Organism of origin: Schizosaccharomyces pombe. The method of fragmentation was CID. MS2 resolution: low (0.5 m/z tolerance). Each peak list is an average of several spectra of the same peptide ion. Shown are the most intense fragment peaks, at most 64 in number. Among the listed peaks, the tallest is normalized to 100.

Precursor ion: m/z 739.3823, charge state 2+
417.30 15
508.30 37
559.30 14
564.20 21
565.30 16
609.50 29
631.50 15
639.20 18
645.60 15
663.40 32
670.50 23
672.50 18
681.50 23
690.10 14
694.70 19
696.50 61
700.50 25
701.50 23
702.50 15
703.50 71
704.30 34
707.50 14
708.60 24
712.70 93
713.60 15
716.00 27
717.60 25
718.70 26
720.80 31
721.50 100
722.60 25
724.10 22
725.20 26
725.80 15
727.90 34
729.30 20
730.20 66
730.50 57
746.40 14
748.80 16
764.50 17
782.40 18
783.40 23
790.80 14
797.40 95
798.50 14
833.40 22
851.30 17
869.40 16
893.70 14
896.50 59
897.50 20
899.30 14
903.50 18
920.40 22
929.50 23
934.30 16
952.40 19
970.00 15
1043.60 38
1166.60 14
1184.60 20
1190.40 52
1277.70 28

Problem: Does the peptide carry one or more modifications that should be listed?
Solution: None.

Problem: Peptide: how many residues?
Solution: 13 amino acid residues.

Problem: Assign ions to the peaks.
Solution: y4 508.30; y5 609.50; y6 696.50; y7 797.40; y8 896.50; y9 1043.60; y11 1277.70; b6 681.50; b7 782.40; b8 869.40; b11 1184.60; b4-H2O 417.30; b6-H2O 663.40; b7-H2O 764.50; b11-H2O 1166.60; prec-H2O 2+ 730.20; y7 isotope 798.50; y8 isotope 897.50

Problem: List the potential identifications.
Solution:
1. SLSFFVTSTDVFK | secure

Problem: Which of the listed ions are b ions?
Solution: b6, b7, b8 and b11.

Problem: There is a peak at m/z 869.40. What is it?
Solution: Peak at m/z 869.40, assigned b8: the first 8 residues (SLSFFVTS), charge 1+.